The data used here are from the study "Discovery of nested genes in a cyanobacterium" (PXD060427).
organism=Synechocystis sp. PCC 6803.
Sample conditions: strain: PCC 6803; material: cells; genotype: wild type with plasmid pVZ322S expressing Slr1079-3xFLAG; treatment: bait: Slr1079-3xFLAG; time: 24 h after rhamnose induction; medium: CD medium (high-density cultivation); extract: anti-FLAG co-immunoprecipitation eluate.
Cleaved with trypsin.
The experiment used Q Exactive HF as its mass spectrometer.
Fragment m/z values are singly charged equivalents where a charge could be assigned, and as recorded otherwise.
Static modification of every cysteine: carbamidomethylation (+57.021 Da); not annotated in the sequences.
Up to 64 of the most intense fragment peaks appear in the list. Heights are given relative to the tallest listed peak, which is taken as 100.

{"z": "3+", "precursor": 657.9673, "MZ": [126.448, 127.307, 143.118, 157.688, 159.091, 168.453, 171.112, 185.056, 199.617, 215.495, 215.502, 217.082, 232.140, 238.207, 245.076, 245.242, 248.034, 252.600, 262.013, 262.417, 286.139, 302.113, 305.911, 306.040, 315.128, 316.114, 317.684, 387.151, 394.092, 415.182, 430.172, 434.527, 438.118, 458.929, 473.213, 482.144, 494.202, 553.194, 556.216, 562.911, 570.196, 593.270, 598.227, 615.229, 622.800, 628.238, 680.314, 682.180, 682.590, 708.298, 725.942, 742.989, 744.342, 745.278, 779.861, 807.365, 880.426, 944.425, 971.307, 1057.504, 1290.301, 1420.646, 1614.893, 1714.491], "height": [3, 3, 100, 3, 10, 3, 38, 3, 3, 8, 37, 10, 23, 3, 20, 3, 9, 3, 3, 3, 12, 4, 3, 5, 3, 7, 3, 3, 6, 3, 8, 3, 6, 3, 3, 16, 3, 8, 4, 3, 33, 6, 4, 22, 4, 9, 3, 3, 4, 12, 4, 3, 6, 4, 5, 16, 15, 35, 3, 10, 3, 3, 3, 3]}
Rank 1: AVDEAGADWIHVDVM[Oxidation]DGR 99%
PTMs: oxidation on M15
Theoretical neutral mass: 1970.8792 Da
Cleavages seen: 10 of 17
Species: Synechocystis sp.
Ion assignments: y2 232.14; y4 494.20; y5 593.27; y6 708.30; y7 807.37; y8 944.43; y9 1057.50; b2 171.11; b3 286.14; b4 415.18; y8-CH4SO 880.43; a2 143.12; internal DE-CO 217.08; internal DE 245.08; internal DW 302.11; internal AGAD 315.13; internal DEA 316.11; internal GADW 430.17; imm(W) 159.09